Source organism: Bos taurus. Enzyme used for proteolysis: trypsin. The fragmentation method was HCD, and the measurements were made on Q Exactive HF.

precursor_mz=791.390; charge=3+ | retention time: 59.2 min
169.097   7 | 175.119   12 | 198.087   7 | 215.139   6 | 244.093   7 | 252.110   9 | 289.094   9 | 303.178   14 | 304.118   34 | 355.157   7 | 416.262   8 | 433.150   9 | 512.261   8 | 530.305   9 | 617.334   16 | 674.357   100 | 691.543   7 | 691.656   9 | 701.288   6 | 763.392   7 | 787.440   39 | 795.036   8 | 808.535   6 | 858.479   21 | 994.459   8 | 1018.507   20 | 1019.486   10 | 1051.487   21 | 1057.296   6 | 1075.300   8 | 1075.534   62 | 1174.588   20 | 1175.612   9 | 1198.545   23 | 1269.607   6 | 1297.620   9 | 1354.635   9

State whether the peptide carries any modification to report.
Affirmative: carbamidomethylation on C14.

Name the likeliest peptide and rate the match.
FLHNPAADQGFVGC[Carbamidomethyl]ALGSNIQR
Reliability: 0.99

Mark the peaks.
674.357: y6; 1075.534: y10; 787.440: y7; 1198.545: b11; 1051.487: b10; 858.479: y8; 1018.507: y9; 1174.588: y11; 617.334: y5; 303.178: y2; 175.119: y1; 289.094: int GC[Carbamidomethyl]A; 530.305: y4; 252.110: int HN; 1297.620: b12; 1354.635: b13; 512.261: b4; 994.459: b9; 416.262: y3; 244.093: int DQ; 169.097: int PA

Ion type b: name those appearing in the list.
b4, b9, b10, b11, b12 and b13.

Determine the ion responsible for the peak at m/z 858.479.
m/z 858.479 = y8; the last 8 residues (ALGSNIQR), charge 1+.